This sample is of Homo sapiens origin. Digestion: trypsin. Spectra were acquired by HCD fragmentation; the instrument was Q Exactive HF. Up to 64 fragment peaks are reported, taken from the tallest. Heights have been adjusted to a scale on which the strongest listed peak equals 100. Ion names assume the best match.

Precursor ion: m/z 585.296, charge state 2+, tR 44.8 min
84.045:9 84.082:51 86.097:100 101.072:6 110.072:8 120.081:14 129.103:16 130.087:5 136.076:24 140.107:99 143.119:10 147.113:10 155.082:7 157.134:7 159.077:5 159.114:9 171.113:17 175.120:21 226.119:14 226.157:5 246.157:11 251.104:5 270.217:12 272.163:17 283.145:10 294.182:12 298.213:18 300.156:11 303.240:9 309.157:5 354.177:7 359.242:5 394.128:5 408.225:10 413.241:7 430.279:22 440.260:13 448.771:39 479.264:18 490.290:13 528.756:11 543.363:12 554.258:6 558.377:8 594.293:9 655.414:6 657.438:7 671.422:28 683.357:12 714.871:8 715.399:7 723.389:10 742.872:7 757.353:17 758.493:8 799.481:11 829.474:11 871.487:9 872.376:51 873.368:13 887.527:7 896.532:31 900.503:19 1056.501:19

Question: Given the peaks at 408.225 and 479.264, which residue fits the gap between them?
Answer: Measured gap 71.039 versus residue mass 71.037: a match to alanine (A).

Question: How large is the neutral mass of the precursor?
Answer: 1168.577 Da, calculated as (m/z − 1.00728) × 2.

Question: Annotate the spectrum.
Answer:
147.113  y1 +K
294.182  y2 +F
408.225  y3 +N
479.264  y4 +A
594.293  y5 +D
757.353  y6 +Y
872.376  y7 +D
1056.501  y8 +K(prop)
528.756  y8++
298.213  b2 +IK(prop)
413.241  b3 +D
129.103  y1-H2O
130.087  y1-NH3
270.217  a2
394.128  DYD internal
84.082  K-NH3 immonium
86.097  L/I immonium
120.081  F immonium
136.076  Y immonium

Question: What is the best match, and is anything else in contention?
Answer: IK(prop)DYDANFK
How sure: probable